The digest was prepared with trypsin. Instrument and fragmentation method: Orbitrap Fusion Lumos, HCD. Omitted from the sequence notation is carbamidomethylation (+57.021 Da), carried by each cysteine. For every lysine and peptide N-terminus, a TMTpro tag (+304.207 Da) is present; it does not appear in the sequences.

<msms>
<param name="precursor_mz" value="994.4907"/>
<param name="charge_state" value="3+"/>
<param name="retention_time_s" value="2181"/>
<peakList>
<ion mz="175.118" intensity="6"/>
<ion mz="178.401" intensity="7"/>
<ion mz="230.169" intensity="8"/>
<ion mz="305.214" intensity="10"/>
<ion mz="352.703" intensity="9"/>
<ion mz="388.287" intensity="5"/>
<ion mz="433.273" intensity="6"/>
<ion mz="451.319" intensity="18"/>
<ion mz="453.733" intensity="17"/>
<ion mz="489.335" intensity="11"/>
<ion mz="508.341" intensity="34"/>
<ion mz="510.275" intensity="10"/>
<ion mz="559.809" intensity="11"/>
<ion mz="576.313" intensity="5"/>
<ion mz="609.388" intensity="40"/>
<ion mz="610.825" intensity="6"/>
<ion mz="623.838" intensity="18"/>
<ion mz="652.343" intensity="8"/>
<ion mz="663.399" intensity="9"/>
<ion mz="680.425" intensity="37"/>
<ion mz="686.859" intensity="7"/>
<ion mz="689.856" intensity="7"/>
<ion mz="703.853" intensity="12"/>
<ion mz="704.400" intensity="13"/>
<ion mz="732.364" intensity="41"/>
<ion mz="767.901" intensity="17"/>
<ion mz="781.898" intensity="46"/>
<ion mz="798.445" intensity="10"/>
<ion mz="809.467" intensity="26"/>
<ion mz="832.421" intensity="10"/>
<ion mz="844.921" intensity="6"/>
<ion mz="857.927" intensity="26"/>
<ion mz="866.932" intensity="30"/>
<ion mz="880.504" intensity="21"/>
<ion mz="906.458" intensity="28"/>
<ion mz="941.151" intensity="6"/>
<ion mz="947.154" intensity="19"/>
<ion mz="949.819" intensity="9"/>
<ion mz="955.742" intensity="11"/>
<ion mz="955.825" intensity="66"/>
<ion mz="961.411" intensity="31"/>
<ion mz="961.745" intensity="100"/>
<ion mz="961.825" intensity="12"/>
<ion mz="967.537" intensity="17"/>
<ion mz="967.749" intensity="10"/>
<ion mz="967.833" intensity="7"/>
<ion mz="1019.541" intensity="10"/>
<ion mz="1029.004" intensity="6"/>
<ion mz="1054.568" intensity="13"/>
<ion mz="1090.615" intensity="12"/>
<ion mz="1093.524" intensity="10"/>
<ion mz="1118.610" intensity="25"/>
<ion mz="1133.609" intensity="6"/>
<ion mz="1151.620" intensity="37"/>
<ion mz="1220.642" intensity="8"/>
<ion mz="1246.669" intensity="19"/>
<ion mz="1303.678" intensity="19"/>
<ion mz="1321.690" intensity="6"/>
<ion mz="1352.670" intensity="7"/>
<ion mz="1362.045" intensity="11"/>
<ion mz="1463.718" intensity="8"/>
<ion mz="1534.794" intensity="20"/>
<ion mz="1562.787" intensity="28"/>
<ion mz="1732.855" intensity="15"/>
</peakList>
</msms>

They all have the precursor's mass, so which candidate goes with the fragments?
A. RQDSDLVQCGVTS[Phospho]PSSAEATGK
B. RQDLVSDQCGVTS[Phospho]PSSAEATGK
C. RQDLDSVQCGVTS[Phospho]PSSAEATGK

Option: A; peptide: RQDSDLVQCGVTS[Phospho]PSSAEATGK. b and y ions matched: 26 for A, 22 for B and 24 for C.

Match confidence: 0.99
Annotated peaks:
781.898	b(11)^2+
732.364	b(10)^2+
609.388	y(3)
680.425	y(4)
1151.620	y(9)
508.341	y(2)
866.932	b(13)-98^2+
906.458	b(5)
1562.787	b(11)
809.467	y(5)
1118.610	b(7)
880.504	y(6)
1534.794	a(11)
1246.669	b(8)
623.838	b(8)^2+
451.319	y(1)
453.733	b(5)^2+
967.537	y(7)
1732.855	b(13)-98
704.400	b(3)
1054.568	y(8)
961.825	precursor-98^3+
1090.615	a(7)
703.853	b(9)^2+
559.809	b(7)^2+
510.275	b(6)^2+
305.214	whole tag
1019.541	b(6)
832.421	b(12)^2+
663.399	y(4)-17
352.703	b(3)^2+
1220.642	y(10)-98
1463.718	b(10)
1321.690	y(11)-98
1133.609	y(9)-18
610.825	y(10)-98^2+
576.313	y(9)^2+